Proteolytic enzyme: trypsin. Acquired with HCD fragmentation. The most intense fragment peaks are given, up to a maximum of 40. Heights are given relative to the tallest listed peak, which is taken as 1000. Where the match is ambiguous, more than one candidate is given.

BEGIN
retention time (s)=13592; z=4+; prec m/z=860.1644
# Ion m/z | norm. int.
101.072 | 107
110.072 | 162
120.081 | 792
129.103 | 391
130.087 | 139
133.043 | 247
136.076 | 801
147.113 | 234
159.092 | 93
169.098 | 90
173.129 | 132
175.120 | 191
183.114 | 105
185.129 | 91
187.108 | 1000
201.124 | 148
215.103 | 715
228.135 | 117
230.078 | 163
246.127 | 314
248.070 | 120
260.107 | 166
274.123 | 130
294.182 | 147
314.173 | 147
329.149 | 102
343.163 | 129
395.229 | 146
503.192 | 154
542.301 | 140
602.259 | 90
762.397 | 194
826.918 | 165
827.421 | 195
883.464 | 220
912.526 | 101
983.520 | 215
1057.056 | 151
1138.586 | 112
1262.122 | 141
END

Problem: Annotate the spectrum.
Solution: y1 +K (147.113); y2 +F (294.182); y3 +T (395.229); y4 +F (542.301); y7 +KLE (912.526); y13++ (762.397); y14++ +E (826.918); y15++ +L (883.464); y17++ +SL (983.520); y18++ +F (1057.056); y19++ +Y (1138.586); y21++ +SC(+57.02) (1262.122); b2 +DV (215.103); b3 +V (314.173); y1-H2O (129.103); y1-NH3 (130.087); a2 (187.108); internal-SL-CO (173.129); internal-SL-H2O (183.114); internal-SL (201.124); internal-LN (228.135); internal-ND (230.078); internal-C(+57.02)L-CO (246.127); internal-SC(+57.02) (248.070); internal-VC(+57.02) (260.107); internal-C(+57.02)L (274.123); internal-NDV (329.149); internal-LND (343.163); internal-C(+57.02)LND (503.192); imm F (120.081); imm C(cam) (133.043); imm Y (136.076); y14++ isotope (827.421)

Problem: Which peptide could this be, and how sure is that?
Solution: DVVC(+57.02)LNDVSC(+57.02)YFSLLEGGRPEDKLEFTFK [99%]

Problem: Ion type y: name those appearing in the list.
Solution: y1, y2, y3, y4, y7, y13, y14, y15, y17, y18, y19 and y21.